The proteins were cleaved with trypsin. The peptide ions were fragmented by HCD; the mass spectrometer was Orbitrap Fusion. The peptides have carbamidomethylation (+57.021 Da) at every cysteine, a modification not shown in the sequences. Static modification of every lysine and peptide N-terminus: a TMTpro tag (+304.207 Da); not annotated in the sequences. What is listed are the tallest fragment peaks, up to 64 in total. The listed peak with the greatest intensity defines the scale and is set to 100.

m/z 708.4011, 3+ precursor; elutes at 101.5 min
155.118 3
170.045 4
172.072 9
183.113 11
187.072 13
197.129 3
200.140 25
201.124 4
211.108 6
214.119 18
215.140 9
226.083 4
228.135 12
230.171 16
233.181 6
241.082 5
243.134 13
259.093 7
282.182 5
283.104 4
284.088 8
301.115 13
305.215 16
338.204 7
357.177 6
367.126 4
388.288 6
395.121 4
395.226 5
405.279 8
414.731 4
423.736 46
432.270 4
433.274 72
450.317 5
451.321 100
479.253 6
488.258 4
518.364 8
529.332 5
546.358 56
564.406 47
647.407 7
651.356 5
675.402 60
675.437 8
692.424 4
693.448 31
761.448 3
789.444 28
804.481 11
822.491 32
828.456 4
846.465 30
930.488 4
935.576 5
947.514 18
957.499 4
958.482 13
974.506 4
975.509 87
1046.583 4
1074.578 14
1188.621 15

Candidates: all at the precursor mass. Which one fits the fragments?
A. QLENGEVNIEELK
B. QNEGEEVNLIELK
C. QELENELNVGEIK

A; QLENGEVNIEELK. The b and y ion matches total 13 for A, 4 for B and 5 for C.

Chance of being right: 0.99
Interpreted peaks: y1 +K (451.321), y2 +L (564.406), y3 +E (693.448), y4 +E (822.491), y5 +I (935.576), b1 +Q (433.274), b2 +L (546.358), b3 +E (675.402), b4 +N (789.444), b5 +G (846.465), b6 +E (975.509), b7 +V (1074.578), b8 +N (1188.621), y3-H2O (675.437), y4-H2O (804.481), b2-NH3 (529.332), b5-H2O (828.456), b6-H2O (957.499), b6-NH3 (958.482), a1 (405.279), a2 (518.364), a3 (647.407), a4 (761.448), a6 (947.514), a7 (1046.583), int NG (172.072), int GE (187.072), int NI-CO (200.140), int VN (214.119), int LE-CO (215.140), int NI (228.135), int EE-H2O (241.082), int LE (243.134), int EE (259.093), int ENG-H2O (283.104), int ENG (301.115), int LEN (357.177), whole tag (305.215)